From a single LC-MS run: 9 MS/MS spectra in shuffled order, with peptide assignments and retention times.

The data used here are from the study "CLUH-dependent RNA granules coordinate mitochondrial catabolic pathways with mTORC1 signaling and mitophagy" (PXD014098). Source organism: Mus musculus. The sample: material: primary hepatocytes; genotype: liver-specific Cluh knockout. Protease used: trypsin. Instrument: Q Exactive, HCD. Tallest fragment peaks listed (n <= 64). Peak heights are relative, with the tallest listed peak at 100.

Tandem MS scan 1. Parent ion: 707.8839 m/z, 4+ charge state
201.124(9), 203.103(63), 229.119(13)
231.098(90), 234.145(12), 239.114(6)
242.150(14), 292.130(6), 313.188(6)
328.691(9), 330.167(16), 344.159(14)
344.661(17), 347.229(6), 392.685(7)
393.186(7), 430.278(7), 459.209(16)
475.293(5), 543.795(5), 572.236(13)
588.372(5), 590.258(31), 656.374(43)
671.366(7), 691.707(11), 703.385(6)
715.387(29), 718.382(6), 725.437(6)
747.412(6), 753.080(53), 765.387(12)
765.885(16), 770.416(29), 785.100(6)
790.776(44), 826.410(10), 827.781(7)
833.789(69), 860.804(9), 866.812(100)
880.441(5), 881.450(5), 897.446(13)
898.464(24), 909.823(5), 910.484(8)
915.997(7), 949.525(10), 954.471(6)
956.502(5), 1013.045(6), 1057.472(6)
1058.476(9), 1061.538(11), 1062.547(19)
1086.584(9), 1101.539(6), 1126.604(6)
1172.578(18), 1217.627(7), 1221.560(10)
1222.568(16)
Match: TEVEIIASRPTSTIIMHSHHLQISK
Reliability: near certain, 99%
What each peak is:
- y2, 234.145
- y3, 347.229
- y4, 475.293
- y5, 588.372
- y6, 725.437
- y8, 949.525
- y9, 1086.584
- y9²⁺, 543.795
- y10, 1217.627
- y18³⁺, 691.707
- y19³⁺, 715.387
- y20³⁺, 753.080
- y21³⁺, 790.776
- y22³⁺, 833.789
- y23³⁺, 866.812
- y24³⁺, 909.823
- b2, 231.098
- b3, 330.167
- b4, 459.209
- a2, 203.103
- precursor-H2O⁴⁺, 703.385
- int(IS), 201.124
- int(EV), 229.119
- int(LQ), 242.150
Likely also present: HTTSYPPLC[Carbamidomethyl]YQNPEAALR, charge 3, m/z 706.68; its peaks: b2 239.114, y4 430.278, b5 590.258, y6 656.374, y7 770.416, b8 897.446, b9 1057.472, y9 1061.538
Retention time: 112.1 min

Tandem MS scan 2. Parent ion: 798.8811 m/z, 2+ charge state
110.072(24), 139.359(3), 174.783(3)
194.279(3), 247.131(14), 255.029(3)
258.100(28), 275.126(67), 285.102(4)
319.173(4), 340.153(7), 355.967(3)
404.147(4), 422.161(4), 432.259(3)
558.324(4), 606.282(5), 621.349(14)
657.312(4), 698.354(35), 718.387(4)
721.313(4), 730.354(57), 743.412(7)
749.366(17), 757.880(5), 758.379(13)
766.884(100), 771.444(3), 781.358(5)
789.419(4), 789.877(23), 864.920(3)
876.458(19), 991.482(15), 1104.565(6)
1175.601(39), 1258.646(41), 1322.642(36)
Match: HHM[Oxidation]ALDSAASQLSGR
Reliability: near certain, 99%
What each peak is:
- y3, 319.173
- y4, 432.259
- y7, 718.387
- y8, 789.419
- y9, 876.458
- y10, 991.482
- y11, 1104.565
- y12, 1175.601
- y13, 1322.642
- y14²⁺, 730.354
- b2, 275.126
- b3, 422.161
- b5, 606.282
- b6, 721.313
- y13-CH4SO, 1258.646
- y14-CH4SO²⁺, 698.354
- b3-H2O, 404.147
- b6-CH4SO, 657.312
- a2, 247.131
- precursor-CH4SO²⁺, 766.884
- precursor-H2O²⁺, 789.877
- int(HM[Oxidation]), 285.102
- immonium H, 110.072
Retention time: 49.2 min

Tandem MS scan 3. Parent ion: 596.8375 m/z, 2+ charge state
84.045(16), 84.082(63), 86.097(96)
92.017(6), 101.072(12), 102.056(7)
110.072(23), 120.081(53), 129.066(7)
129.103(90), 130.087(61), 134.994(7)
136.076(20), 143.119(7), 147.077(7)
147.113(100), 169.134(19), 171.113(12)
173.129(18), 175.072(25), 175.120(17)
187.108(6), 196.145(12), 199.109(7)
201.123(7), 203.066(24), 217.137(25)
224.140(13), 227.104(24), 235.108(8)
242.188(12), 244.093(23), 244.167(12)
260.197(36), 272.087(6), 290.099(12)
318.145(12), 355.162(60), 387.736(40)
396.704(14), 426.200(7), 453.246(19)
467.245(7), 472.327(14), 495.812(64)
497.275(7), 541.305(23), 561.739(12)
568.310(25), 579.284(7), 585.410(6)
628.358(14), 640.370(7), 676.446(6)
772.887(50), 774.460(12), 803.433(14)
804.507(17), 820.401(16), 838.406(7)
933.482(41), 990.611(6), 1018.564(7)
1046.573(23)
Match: SDSVQRFLLK
Reliability: near certain, 99%
What each peak is:
- y1, 147.113
- y2, 260.197
- y5, 676.446
- y6, 804.507
- y8, 990.611
- y8²⁺, 495.812
- b2, 203.066
- b3, 290.099
- b7, 820.401
- b8, 933.482
- b8²⁺, 467.245
- b9, 1046.573
- y1-H2O, 129.103
- y1-NH3, 130.087
- y2-H2O, 242.188
- b3-H2O, 272.087
- a2, 175.072
- a9, 1018.564
- int(SV), 187.108
- immonium Q-NH3, 84.045
- immonium K-NH3, 84.082
- immonium L/I, 86.097
- immonium Q, 101.072
- immonium F, 120.081
Retention time: 90.9 min

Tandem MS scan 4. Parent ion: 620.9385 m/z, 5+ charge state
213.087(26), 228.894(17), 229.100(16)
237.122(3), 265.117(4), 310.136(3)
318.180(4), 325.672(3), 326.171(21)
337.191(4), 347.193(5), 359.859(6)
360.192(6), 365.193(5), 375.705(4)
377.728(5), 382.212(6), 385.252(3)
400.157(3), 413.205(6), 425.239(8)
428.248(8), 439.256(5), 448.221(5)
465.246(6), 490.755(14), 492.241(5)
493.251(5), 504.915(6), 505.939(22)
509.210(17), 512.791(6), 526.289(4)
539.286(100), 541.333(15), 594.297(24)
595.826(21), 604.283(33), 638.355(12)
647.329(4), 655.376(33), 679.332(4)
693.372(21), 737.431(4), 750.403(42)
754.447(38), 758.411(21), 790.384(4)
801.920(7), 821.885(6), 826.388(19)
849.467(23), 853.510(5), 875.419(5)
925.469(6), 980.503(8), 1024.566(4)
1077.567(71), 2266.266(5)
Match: KADIINVVNGPITYSPDILPMVGPHQGVR
Reliability: near certain, 99%
What each peak is:
- y6, 693.372
- y6²⁺, 347.193
- y7, 750.403
- y7²⁺, 375.705
- y8, 849.467
- y8²⁺, 425.239
- y9, 980.503
- y9²⁺, 490.755
- y10, 1077.567
- y10²⁺, 539.286
- y10³⁺, 359.859
- y11²⁺, 595.826
- y14²⁺, 758.411
- y14³⁺, 505.939
- y15²⁺, 801.920
- b4, 428.248
- b5, 541.333
- b6, 655.376
- b7, 754.447
- b7²⁺, 377.728
- b8, 853.510
- b10, 1024.566
- b10²⁺, 512.791
- y17-NH3²⁺, 925.469
- b6-NH3, 638.355
- b7-NH3, 737.431
- int(PD), 213.087
- int(PM), 229.100
- int(TY-CO), 237.122
- int(TY), 265.117
- int(PDI), 326.171
- int(SPDI), 413.205
- int(PDIL), 439.256
- y10³⁺ isotope, 360.192
Retention time: 182.7 min

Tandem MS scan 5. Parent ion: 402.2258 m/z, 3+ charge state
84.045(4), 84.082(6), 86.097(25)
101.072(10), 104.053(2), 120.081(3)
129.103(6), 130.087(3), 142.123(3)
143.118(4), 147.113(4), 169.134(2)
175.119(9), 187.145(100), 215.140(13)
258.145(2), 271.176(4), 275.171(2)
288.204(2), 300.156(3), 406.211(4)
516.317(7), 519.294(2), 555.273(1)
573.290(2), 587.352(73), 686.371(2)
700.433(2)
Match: TDKLDLLMQK
Reliability: near certain, 99%
What each peak is:
- y1, 147.113
- y2, 275.171
- y3, 406.211
- y4, 519.294
- b5, 573.290
- b6, 686.371
- y1-H2O, 129.103
- y1-NH3, 130.087
- y2-NH3, 258.145
- b5-H2O, 555.273
- immonium Q-NH3, 84.045
- immonium K-NH3, 84.082
- immonium L/I, 86.097
- immonium Q, 101.072
- immonium M, 104.053
Retention time: 93.1 min

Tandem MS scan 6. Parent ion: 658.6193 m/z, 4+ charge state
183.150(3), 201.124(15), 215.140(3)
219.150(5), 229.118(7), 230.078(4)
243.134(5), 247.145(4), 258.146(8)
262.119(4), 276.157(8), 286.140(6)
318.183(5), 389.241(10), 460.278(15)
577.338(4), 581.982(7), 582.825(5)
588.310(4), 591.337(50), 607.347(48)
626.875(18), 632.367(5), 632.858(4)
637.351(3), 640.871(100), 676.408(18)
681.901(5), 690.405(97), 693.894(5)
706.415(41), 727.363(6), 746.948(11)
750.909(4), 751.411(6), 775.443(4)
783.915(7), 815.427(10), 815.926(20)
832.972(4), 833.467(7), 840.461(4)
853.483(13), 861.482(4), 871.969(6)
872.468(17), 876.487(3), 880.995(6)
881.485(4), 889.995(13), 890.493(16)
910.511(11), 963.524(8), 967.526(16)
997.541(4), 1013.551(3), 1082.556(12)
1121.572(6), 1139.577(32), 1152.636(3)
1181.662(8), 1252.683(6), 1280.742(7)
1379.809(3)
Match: KGILERLNAGEVVIGDGGFVFALEK
Reliability: near certain, 99%
What each peak is:
- y2, 276.157
- y3, 389.241
- y4, 460.278
- y5, 607.347
- y6, 706.415
- y7, 853.483
- y8, 910.511
- y9, 967.526
- y10, 1082.556
- y11, 1139.577
- b11, 1181.662
- b11²⁺, 591.337
- b12, 1280.742
- b12²⁺, 640.871
- b13, 1379.809
- b13²⁺, 690.405
- b14²⁺, 746.948
- b16²⁺, 832.972
- b17²⁺, 861.482
- b18²⁺, 889.995
- b19²⁺, 963.524
- y2-H2O, 258.146
- y11-H2O, 1121.572
- b11-NH3²⁺, 582.825
- b18-H2O²⁺, 880.995
- b18-NH3²⁺, 881.485
- int(EV-CO), 201.124
- int(LE-CO), 215.140
- int(FV-CO), 219.150
- int(EV), 229.118
- int(GDG), 230.078
- int(LE), 243.134
- int(FV), 247.145
- int(GGF), 262.119
- int(GEV), 286.140
- int(VFA), 318.183
- b16²⁺ isotope, 833.467
- b18²⁺ isotope, 890.493
Retention time: 195.1 min

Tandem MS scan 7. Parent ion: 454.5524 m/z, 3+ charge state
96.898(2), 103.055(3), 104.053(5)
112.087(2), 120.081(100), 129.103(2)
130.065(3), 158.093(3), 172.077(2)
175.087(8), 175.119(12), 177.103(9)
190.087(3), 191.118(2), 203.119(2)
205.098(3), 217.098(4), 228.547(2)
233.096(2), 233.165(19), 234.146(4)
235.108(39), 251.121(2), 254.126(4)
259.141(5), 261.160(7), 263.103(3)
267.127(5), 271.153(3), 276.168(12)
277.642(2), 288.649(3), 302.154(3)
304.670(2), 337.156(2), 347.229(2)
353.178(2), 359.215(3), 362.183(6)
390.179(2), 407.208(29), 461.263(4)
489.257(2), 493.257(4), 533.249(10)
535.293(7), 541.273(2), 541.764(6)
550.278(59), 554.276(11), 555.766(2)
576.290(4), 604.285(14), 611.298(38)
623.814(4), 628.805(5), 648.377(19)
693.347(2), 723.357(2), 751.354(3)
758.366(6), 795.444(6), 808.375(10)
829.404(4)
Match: DFNRAFGFMTR
Reliability: near certain, 99%
What each peak is:
- y1, 175.119
- y2, 276.168
- y3, 407.208
- y4, 554.276
- y4²⁺, 277.642
- y5, 611.298
- y6, 758.366
- y7, 829.404
- y8²⁺, 493.257
- y9²⁺, 550.278
- y10²⁺, 623.814
- b2, 263.103
- b4, 533.249
- b4²⁺, 267.127
- b5, 604.285
- b6, 751.354
- b7, 808.375
- y1-NH3, 158.093
- y2-NH3, 259.141
- y3-NH3, 390.179
- y9-H2O²⁺, 541.273
- y9-NH3²⁺, 541.764
- a2, 235.108
- a5, 576.290
- a6, 723.357
- int(FG-CO), 177.103
- int(FG), 205.098
- int(MT), 233.096
- int(NR), 271.153
- int(FNRA), 489.257
- immonium M, 104.053
- immonium R-NH3, 112.087
- immonium F, 120.081
Likely also present: LFIGMISK, charge 2, m/z 454.77; its peaks: y2 234.146, b2 261.160, y3 347.229, y5 535.293, y6 648.377, y7 795.444
Retention time: 125.9 min

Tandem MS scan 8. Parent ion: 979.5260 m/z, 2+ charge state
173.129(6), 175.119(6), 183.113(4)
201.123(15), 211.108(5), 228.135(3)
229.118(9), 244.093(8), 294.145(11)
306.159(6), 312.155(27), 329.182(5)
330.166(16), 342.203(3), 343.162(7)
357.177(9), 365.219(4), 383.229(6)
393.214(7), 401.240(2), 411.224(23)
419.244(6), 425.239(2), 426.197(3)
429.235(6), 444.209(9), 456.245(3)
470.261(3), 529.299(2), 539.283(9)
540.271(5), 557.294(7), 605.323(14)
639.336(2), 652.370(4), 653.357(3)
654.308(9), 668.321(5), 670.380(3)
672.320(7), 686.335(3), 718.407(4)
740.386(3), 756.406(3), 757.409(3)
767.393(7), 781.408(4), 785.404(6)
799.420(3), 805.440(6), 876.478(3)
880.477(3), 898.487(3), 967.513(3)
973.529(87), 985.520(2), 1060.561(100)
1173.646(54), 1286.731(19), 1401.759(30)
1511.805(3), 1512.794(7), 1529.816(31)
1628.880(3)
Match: EVTVQDLLSPASIWLMR
Reliability: near certain, 99%
What each peak is:
- y1, 175.119
- y2, 306.159
- y3, 419.244
- y4, 605.323
- y5, 718.407
- y6, 805.440
- y7, 876.478
- y8, 973.529
- y9, 1060.561
- y10, 1173.646
- y11, 1286.731
- y12, 1401.759
- y13, 1529.816
- y14, 1628.880
- b2, 229.118
- b3, 330.166
- b4, 429.235
- b5, 557.294
- b6, 672.320
- b7, 785.404
- b8, 898.487
- b9, 985.520
- y13-H2O, 1511.805
- y13-NH3, 1512.794
- y13-H2O²⁺, 756.406
- b2-H2O, 211.108
- b3-H2O, 312.155
- b4-H2O, 411.224
- b5-H2O, 539.283
- b5-NH3, 540.271
- b6-H2O, 654.308
- b7-H2O, 767.393
- b8-H2O, 880.477
- b9-H2O, 967.513
- a2, 201.123
- a4, 401.240
- a5, 529.299
- a7, 757.409
- int(VQ), 228.135
- int(QD), 244.093
- int(TVQ), 329.182
- int(DLL), 342.203
- int(VQD), 343.162
- int(QDL), 357.177
- int(TVQD), 444.209
- int(VQDL), 456.245
- int(QDLL), 470.261
Retention time: 226.5 min

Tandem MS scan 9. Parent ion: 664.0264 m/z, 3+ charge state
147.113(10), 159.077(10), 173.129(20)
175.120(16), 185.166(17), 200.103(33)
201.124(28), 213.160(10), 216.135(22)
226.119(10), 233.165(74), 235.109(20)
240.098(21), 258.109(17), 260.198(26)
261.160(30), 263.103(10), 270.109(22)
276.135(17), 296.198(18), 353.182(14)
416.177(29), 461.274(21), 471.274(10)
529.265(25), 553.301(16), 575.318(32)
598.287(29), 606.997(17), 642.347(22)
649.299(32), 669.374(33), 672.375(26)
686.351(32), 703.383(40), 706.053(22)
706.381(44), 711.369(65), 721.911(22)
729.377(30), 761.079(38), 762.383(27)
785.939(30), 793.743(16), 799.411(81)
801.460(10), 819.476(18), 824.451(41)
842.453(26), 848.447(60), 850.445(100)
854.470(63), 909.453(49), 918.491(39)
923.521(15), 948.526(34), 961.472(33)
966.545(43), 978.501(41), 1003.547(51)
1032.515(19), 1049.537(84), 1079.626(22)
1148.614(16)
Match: ASEQILSLVAQFQNNSKL
Reliability: near certain, 99%
What each peak is:
- y2, 260.198
- y4, 461.274
- y5, 575.318
- y6, 703.383
- y7, 850.445
- y8, 978.501
- y9, 1049.537
- y10, 1148.614
- b2, 159.077
- b4, 416.177
- b5, 529.265
- b6, 642.347
- b7, 729.377
- b8, 842.453
- y6-NH3, 686.351
- y8-NH3, 961.472
- y9-NH3, 1032.515
- b3-H2O, 270.109
- b7-H2O, 711.369
- b8-H2O, 824.451
- b9-H2O, 923.521
Retention time: 206.7 min